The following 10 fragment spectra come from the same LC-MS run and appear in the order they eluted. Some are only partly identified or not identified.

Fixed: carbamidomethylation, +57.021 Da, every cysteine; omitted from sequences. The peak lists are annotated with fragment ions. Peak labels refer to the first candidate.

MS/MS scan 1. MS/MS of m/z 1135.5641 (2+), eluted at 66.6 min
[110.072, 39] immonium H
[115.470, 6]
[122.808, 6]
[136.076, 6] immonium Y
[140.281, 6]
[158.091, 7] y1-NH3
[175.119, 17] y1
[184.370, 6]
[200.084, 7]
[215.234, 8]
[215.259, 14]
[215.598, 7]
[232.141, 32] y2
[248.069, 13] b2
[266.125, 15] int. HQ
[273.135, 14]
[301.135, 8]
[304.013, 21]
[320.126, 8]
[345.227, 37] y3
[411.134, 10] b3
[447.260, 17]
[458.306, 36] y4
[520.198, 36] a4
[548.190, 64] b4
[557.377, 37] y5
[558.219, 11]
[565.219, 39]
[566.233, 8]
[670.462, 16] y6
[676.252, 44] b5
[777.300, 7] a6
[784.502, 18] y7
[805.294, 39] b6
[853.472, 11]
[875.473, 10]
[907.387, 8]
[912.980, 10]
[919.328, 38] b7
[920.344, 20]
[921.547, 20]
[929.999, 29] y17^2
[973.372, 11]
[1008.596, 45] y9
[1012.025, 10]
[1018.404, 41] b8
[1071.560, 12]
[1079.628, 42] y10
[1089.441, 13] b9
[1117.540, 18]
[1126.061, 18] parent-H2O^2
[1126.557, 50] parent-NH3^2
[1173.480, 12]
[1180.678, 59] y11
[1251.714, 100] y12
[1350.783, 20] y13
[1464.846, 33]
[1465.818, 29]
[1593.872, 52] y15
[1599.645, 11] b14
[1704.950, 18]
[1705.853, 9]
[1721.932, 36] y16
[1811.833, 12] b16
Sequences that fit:
1. SCYHQENVATASHNIVILGR isolated at M+1	0.99

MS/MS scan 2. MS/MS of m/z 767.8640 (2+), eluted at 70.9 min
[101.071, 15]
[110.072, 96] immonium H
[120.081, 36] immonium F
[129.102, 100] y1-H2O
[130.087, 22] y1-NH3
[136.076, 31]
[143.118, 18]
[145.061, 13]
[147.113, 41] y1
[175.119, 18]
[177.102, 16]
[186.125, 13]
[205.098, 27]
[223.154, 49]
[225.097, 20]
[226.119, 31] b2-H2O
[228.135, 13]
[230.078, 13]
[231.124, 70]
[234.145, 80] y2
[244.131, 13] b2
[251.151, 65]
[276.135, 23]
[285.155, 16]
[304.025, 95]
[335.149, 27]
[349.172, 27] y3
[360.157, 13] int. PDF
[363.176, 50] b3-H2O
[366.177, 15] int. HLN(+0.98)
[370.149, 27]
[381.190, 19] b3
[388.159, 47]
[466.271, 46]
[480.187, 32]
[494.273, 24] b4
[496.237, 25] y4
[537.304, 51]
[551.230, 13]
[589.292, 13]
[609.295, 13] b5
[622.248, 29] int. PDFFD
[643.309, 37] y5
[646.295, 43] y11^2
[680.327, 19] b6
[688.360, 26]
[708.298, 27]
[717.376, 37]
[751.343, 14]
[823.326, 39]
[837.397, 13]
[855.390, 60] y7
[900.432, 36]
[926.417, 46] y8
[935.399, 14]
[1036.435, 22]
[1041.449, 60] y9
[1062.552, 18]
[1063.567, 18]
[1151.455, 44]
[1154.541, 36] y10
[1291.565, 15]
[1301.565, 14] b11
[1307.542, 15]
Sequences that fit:
1. DKHLN(+0.98)APDFFDSK	0.99

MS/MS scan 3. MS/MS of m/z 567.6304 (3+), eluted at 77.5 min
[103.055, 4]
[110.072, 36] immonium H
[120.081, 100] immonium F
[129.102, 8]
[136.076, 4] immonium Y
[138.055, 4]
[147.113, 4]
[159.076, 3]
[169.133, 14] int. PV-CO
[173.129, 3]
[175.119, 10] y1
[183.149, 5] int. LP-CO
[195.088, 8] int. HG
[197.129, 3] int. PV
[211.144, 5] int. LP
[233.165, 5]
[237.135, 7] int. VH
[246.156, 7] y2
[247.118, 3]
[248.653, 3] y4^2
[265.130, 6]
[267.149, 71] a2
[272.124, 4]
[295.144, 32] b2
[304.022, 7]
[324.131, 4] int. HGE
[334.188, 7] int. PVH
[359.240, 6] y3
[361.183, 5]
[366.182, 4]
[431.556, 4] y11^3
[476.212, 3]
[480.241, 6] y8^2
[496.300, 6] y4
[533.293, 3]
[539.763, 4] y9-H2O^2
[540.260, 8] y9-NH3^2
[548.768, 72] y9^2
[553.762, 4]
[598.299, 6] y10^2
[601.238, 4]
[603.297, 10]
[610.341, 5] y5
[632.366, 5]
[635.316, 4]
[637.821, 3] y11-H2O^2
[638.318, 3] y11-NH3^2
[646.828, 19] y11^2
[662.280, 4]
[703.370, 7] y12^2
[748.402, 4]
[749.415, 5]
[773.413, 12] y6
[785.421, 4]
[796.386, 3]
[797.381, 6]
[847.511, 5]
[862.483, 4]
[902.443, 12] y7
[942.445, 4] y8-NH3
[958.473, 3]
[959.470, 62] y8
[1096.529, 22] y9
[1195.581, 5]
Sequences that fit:
1. FFLPVHGEYNHIAR isolated at M+1	0.99

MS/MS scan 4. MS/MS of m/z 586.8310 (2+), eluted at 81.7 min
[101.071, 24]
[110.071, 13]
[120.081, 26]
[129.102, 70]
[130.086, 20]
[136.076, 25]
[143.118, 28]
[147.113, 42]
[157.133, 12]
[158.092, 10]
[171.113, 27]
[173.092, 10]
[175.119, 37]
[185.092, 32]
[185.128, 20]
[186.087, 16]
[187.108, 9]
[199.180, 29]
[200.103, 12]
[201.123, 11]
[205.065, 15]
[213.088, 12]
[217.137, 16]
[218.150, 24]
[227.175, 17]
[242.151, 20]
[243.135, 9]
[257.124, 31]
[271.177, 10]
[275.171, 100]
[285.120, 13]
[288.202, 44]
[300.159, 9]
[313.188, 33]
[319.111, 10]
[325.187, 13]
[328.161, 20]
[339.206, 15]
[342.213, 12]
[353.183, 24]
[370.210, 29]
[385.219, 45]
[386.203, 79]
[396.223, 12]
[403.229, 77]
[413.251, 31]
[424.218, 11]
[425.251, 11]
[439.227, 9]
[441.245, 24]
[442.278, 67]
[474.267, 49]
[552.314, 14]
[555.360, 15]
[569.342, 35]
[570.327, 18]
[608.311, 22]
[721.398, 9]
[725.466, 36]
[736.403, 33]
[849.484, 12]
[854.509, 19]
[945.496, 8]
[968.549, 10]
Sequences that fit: none found

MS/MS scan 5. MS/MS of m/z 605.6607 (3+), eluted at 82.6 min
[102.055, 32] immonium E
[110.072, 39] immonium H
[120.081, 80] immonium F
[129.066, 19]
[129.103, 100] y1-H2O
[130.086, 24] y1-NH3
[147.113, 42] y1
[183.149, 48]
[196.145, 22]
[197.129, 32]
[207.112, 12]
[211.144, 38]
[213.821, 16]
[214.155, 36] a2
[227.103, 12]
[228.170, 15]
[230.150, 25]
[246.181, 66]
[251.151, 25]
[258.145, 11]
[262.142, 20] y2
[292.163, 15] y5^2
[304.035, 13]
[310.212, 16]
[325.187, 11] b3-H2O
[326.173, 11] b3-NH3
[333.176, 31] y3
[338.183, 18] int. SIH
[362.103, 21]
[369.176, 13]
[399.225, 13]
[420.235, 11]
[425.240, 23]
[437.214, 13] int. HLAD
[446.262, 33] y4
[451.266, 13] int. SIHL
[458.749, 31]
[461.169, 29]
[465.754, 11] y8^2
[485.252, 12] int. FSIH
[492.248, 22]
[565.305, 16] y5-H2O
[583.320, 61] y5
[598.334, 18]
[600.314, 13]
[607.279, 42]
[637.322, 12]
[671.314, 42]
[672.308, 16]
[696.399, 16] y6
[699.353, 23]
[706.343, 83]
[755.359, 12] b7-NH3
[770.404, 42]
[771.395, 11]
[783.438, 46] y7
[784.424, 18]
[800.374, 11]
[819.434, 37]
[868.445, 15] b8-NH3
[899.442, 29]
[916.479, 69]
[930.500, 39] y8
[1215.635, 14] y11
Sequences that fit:
1. QITKEN(+0.98)GIFSIHLADK	0.95

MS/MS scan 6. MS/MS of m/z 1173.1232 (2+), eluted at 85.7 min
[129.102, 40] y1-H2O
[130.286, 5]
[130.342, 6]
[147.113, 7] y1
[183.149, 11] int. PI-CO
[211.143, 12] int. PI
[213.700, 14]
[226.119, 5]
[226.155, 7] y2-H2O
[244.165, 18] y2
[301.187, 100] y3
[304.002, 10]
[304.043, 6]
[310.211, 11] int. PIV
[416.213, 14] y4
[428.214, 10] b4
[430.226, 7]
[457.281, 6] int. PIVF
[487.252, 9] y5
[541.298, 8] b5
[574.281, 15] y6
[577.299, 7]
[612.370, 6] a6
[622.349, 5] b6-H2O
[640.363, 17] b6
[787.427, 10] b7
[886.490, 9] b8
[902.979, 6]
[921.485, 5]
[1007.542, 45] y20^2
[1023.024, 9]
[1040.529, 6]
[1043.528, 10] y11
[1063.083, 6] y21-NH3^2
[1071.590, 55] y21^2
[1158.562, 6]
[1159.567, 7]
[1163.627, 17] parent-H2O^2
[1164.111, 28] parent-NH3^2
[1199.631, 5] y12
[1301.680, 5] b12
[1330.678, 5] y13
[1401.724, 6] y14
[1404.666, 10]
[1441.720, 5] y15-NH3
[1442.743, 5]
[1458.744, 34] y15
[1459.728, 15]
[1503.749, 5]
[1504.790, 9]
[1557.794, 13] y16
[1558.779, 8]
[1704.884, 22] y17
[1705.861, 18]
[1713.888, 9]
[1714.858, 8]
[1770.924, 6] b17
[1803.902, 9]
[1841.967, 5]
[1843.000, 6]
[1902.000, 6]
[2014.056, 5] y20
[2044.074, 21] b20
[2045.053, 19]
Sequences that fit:
1. SDKPIVFVGAMRPSTALSADGPK isolated at M+1	0.99

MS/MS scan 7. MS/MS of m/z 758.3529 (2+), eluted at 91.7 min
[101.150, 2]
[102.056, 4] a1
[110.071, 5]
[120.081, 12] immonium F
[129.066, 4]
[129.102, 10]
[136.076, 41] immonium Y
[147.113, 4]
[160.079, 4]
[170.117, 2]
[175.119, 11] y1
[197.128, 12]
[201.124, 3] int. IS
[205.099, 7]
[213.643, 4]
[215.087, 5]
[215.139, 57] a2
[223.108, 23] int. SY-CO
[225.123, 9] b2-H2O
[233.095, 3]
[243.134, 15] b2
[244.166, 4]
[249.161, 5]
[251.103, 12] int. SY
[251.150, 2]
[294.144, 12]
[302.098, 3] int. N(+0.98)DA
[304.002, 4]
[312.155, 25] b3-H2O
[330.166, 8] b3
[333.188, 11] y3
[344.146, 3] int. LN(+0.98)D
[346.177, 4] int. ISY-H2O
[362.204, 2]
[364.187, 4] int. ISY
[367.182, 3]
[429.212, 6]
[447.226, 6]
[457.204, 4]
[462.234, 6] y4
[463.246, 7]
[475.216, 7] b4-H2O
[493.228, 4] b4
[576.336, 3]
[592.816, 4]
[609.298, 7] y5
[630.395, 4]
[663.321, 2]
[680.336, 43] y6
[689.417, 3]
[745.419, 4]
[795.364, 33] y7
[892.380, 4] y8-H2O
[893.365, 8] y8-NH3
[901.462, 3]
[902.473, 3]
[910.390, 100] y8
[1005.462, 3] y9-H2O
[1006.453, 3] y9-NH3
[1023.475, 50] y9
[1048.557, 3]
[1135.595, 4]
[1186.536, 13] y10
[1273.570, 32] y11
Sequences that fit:
1. EISYLN(+0.98)DAFESAR	0.99

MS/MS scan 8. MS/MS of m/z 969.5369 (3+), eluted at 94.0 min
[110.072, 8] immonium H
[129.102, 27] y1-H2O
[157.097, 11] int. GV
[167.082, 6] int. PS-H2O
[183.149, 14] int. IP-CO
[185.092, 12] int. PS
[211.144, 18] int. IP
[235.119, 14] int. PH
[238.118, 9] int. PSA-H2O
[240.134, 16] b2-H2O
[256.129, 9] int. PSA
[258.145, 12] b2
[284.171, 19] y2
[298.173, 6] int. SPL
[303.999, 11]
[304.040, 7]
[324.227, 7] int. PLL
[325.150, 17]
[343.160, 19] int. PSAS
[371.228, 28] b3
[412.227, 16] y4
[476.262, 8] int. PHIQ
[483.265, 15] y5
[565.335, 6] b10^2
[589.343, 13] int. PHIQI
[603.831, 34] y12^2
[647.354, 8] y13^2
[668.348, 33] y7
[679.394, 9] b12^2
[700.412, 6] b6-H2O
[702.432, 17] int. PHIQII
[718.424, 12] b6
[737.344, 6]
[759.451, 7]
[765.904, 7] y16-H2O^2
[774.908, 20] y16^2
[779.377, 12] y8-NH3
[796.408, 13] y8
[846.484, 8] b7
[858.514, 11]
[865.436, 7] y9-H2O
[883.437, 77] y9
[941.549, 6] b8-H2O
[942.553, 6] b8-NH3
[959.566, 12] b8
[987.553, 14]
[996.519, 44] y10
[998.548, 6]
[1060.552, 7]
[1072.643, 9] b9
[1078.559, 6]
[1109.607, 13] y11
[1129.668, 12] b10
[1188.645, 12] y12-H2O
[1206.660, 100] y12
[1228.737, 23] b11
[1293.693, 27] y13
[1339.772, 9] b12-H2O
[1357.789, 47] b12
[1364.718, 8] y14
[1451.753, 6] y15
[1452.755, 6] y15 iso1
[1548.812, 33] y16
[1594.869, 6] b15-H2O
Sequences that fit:
1. EKIPHIQIIGVEPSASPLLSQGQAGAHK isolated at M+1	0.99

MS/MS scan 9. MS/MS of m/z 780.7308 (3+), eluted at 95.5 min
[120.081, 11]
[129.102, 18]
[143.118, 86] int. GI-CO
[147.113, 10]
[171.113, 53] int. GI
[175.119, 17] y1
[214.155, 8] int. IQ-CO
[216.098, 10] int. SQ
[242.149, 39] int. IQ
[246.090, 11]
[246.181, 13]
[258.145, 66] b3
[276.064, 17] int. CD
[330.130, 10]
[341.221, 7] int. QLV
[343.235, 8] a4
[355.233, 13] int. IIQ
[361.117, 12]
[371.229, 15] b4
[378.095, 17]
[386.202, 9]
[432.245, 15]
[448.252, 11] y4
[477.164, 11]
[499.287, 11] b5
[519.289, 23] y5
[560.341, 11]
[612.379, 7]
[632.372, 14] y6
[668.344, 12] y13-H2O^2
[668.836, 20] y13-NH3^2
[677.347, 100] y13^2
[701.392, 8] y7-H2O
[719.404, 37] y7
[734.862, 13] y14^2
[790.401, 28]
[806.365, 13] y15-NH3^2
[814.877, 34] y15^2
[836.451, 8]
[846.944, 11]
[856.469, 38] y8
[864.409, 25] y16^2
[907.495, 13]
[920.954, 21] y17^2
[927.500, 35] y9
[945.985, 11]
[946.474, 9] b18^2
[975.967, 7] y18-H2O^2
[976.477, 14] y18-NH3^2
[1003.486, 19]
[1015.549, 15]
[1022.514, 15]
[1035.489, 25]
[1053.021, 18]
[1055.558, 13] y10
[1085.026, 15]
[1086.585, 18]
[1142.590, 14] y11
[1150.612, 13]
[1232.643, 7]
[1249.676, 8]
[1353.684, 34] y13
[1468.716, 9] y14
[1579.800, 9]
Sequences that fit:
1. SGIIQLVCDPNSQAHSIASSVR isolated at M+1	0.99

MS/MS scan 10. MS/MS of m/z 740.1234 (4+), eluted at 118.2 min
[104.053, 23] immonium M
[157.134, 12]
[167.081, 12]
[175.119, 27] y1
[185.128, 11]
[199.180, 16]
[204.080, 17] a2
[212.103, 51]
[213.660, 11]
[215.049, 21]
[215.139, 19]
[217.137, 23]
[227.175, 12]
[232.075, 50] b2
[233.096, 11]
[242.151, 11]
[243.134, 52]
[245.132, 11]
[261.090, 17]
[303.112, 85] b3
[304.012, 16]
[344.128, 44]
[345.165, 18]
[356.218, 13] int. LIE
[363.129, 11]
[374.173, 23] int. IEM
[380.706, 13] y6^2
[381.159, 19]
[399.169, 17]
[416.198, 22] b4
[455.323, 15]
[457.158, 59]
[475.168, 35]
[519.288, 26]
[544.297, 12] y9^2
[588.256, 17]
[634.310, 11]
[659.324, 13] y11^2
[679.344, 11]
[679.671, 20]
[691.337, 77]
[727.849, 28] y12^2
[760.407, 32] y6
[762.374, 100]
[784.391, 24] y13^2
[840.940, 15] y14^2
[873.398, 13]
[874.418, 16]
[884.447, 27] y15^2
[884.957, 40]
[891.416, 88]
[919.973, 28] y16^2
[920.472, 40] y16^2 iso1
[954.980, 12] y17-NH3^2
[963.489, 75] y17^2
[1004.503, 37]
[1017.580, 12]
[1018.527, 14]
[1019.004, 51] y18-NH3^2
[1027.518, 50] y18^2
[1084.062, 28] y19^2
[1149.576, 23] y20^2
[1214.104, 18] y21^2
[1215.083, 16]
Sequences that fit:
1. ACALIEMIQSASLLHDDVIDEAQTRR isolated at M+2	0.99

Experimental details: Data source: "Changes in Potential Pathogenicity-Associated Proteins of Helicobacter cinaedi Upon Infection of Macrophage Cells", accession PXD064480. The specimen is from Helicobacter cinaedi CCUG 18818 = ATCC BAA-847. The sample: strain: ATCC BAA-847. The protein sample was treated with trypsin for digestion. The measurements were made on Q Exactive HF.